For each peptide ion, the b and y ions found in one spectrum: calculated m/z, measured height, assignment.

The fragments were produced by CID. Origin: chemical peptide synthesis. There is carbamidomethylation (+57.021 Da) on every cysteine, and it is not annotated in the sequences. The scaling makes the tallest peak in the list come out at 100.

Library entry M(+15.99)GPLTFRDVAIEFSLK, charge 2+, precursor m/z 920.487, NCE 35
-----
#1 347.229 (17%) [y3]
#2 494.297 (50%) [y4]
#3 552.779 (33%) [b10++]
#4 609.321 (33%) [b11++]
#5 623.340 (50%) [y5]
#6 673.842 (33%) [b12++]
#7 747.376 (17%) [b13++]
#8 807.461 (33%) [y7]
#9 847.435 (17%) [b15++]
#10 906.529 (67%) [y8]
#11 934.445 (17%) [b8]
#12 1033.514 (33%) [b9]
#13 1104.551 (50%) [b10]
#14 1217.635 (100%) [b11]
#15 1346.677 (67%) [b12]
#16 1493.746 (33%) [b13]
#17 1580.778 (17%) [b14]
#18 1693.862 (17%) [b15]
-----

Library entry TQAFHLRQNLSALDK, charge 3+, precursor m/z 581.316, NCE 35
-----
#1 230.114 (7%) [b2]
#2 262.140 (1%) [y2]
#3 301.151 (3%) [b3]
#4 427.735 (1%) [b7++]
#5 446.261 (4%) [y4]
#6 491.764 (3%) [b8++]
#7 522.793 (4%) [y9++]
#8 533.293 (3%) [y5]
#9 548.786 (7%) [b9++]
#10 605.328 (2%) [b10++]
#11 646.377 (1%) [y6]
#12 647.865 (12%) [y11++]
#13 648.844 (3%) [b11++]
#14 698.362 (2%) [b6]
#15 721.399 (14%) [y12++]
#16 740.905 (3%) [b13++]
#17 756.918 (100%) [y13++]
#18 760.420 (1%) [y7]
#19 798.418 (14%) [b14++]
#20 820.947 (2%) [y14++]
#21 888.479 (1%) [y8]
-----

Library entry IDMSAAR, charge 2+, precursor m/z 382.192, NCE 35
-----
#1 175.119 (1%) [y1]
#2 229.118 (49%) [b2]
#3 246.156 (4%) [y2]
#4 268.136 (4%) [y5++]
#5 317.193 (15%) [y3]
#6 360.159 (7%) [b3]
#7 404.225 (29%) [y4]
#8 447.191 (3%) [b4]
#9 518.228 (2%) [b5]
#10 535.266 (100%) [y5]
#11 650.293 (23%) [y6]
-----

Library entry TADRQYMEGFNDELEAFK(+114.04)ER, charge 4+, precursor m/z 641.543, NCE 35
-----
#1 273.653 (2%) [y3++]
#2 286.643 (2%) [b5++]
#3 288.119 (2%) [b3]
#4 304.162 (7%) [y2]
#5 336.182 (1%) [y7+++]
#6 347.188 (6%) [y4++]
#7 368.175 (8%) [b6++]
#8 382.706 (11%) [y5++]
#9 417.539 (2%) [y9+++]
#10 433.695 (22%) [b7++]
#11 444.220 (4%) [b4]
#12 447.227 (5%) [y6++]
#13 455.553 (2%) [y10+++]
#14 498.216 (22%) [b8++]
#15 503.769 (5%) [y7++]
#16 504.576 (10%) [y11+++]
#17 523.583 (7%) [y12+++]
#18 526.727 (16%) [b9++]
#19 546.299 (20%) [y3]
#20 566.597 (8%) [y13+++]
#21 568.291 (5%) [y8++]
#22 572.279 (9%) [b5]
#23 600.261 (11%) [b10++]
#24 610.277 (18%) [y14+++]
#25 625.804 (9%) [y9++]
#26 657.283 (4%) [b11++]
#27 664.632 (4%) [y15+++]
#28 682.826 (20%) [y10++]
#29 693.368 (24%) [y4]
#30 707.318 (3%) [y16+++]
#31 714.796 (6%) [b12++]
#32 735.342 (23%) [b6]
#33 754.004 (6%) [b18+++]
#34 756.360 (26%) [y11++]
#35 759.352 (8%) [y17+++]
#36 764.405 (22%) [y5]
#37 779.317 (16%) [b13++]
#38 784.871 (71%) [y12++]
#39 797.018 (2%) [b19+++]
#40 797.694 (100%) [y18+++]
#41 821.373 (10%) [y19+++]
#42 835.859 (7%) [b14++]
#43 849.392 (50%) [y13++]
#44 866.383 (19%) [b7]
#45 893.448 (17%) [y6]
#46 900.381 (13%) [b15++]
#47 914.912 (22%) [y14++]
#48 935.899 (3%) [b16++]
#49 995.425 (5%) [b8]
#50 996.444 (4%) [y15++]
#51 1006.532 (5%) [y7]
#52 1009.433 (2%) [b17++]
#53 1052.447 (3%) [b9]
#54 1135.574 (3%) [y8]
-----

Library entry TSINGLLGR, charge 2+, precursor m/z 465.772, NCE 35
-----
#1 175.119 (11%) [y1]
#2 189.087 (23%) [b2]
#3 232.140 (31%) [y2]
#4 302.171 (7%) [b3]
#5 315.190 (2%) [y6++]
#6 345.224 (41%) [y3]
#7 371.732 (36%) [y7++]
#8 415.248 (5%) [y8++]
#9 416.214 (21%) [b4]
#10 458.309 (12%) [y4]
#11 473.235 (2%) [b5]
#12 515.330 (52%) [y5]
#13 586.320 (7%) [b6]
#14 629.373 (100%) [y6]
#15 699.404 (7%) [b7]
#16 742.457 (59%) [y7]
#17 756.425 (2%) [b8]
#18 829.489 (2%) [y8]
-----

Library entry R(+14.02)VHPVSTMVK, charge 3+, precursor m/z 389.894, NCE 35
-----
#1 147.113 (4%) [y1]
#2 189.114 (3%) [y3++]
#3 204.129 (3%) [b3++]
#4 252.656 (2%) [b4++]
#5 270.192 (2%) [b2]
#6 302.190 (12%) [b5++]
#7 345.706 (1%) [b6++]
#8 377.222 (1%) [y3]
#9 381.215 (100%) [y7++]
#10 396.230 (6%) [b7++]
#11 407.251 (52%) [b3]
#12 461.750 (8%) [b8++]
#13 478.269 (2%) [y4]
#14 511.284 (5%) [b9++]
#15 565.301 (24%) [y5]
#16 603.373 (1%) [b5]
#17 664.370 (4%) [y6]
#18 761.423 (3%) [y7]
-----

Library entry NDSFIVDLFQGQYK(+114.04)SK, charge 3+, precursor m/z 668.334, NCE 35
-----
#1 230.077 (17%) [b2]
#2 234.145 (2%) [y2]
#3 317.109 (5%) [b3]
#4 412.717 (2%) [y6++]
#5 464.178 (4%) [b4]
#6 476.283 (8%) [y3]
#7 550.280 (15%) [y8++]
#8 577.262 (9%) [b5]
#9 606.822 (8%) [y9++]
#10 639.346 (7%) [y4]
#11 676.330 (2%) [b6]
#12 713.870 (49%) [y11++]
#13 767.405 (3%) [y5]
#14 770.412 (50%) [y12++]
#15 791.357 (2%) [b7]
#16 824.426 (13%) [y6]
#17 843.946 (100%) [y13++]
#18 885.428 (2%) [b14++]
#19 887.462 (91%) [y14++]
#20 904.441 (3%) [b8]
#21 944.976 (9%) [y15++]
#22 952.485 (4%) [y7]
#23 1099.553 (2%) [y8]
-----

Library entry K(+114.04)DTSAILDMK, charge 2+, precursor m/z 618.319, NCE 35
-----
#1 278.153 (77%) [y2]
#2 345.696 (1%) [y6++]
#3 358.172 (44%) [b2]
#4 389.212 (3%) [y7++]
#5 393.180 (43%) [y3]
#6 422.232 (2%) [b7++]
#7 459.220 (10%) [b3]
#8 479.746 (3%) [b8++]
#9 506.264 (66%) [y4]
#10 545.266 (4%) [b9++]
#11 546.252 (10%) [b4]
#12 690.385 (24%) [y6]
#13 730.373 (50%) [b6]
#14 777.417 (38%) [y7]
#15 843.457 (33%) [b7]
#16 878.465 (100%) [y8]
#17 958.484 (73%) [b8]
#18 993.492 (21%) [y9]
#19 1089.525 (18%) [b9]
-----

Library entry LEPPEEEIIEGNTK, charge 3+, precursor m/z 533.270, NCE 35
-----
#1 243.134 (74%) [b2]
#2 419.225 (13%) [y4]
#3 516.764 (9%) [y9++]
#4 548.267 (13%) [y5]
#5 566.282 (4%) [b5]
#6 629.812 (13%) [y11++]
#7 661.352 (17%) [y6]
#8 678.338 (100%) [y12++]
#9 695.325 (9%) [b6]
#10 824.367 (22%) [b7]
#11 937.451 (22%) [b8]
-----